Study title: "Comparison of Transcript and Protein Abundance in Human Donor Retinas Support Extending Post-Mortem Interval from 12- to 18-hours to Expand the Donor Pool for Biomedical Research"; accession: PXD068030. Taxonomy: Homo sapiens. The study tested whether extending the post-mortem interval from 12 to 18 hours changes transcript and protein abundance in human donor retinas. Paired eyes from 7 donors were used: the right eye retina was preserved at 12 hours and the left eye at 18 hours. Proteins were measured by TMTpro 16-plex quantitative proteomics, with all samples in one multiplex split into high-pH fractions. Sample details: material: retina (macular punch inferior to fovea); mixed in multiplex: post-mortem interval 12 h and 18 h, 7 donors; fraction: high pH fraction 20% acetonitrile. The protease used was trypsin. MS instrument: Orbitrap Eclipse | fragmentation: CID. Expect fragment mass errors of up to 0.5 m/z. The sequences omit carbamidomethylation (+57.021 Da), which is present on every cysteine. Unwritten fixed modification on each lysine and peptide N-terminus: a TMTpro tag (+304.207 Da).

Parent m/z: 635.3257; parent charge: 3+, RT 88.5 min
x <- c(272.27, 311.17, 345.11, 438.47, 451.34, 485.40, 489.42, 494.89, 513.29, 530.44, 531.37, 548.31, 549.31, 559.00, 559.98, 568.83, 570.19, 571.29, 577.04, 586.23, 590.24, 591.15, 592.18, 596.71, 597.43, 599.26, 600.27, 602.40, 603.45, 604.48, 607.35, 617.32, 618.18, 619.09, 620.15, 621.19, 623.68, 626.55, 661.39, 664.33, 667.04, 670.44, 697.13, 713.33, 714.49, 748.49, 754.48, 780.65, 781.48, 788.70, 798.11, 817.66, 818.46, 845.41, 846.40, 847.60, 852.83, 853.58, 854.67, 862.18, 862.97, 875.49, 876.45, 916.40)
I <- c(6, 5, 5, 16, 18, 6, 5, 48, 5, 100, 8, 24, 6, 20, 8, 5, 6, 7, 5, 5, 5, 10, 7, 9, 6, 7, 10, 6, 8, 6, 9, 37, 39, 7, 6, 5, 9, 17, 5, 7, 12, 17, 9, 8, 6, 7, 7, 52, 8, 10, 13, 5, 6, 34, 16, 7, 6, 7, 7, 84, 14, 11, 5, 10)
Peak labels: {"345.11": "y2", "845.41": "y7", "916.40": "y8", "818.46": "b5", "875.49": "b6", "438.47": "b6²⁺", "494.89": "b7²⁺", "530.44": "b8²⁺", "559.00": "b9²⁺", "667.04": "b11²⁺", "780.65": "b13²⁺", "862.18": "b14²⁺", "607.35": "b10-H2O²⁺", "846.40": "y7 isotope", "876.45": "b6 isotope"}
Interpretation: DIVDAGLAGDTNLYY 0.90
Modifications: only the fixed ones
Chemical formula: C79[13C]7H131N17[15N]2O29
Error: +0.9 ppm
Explained intensity: 48%
Bonds covered: 8 of 14
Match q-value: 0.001
Source protein: THO complex subunit 5 (THOC5, Q13769)
Taxon: Homo sapiens
Neutral mass: 1902.955 Da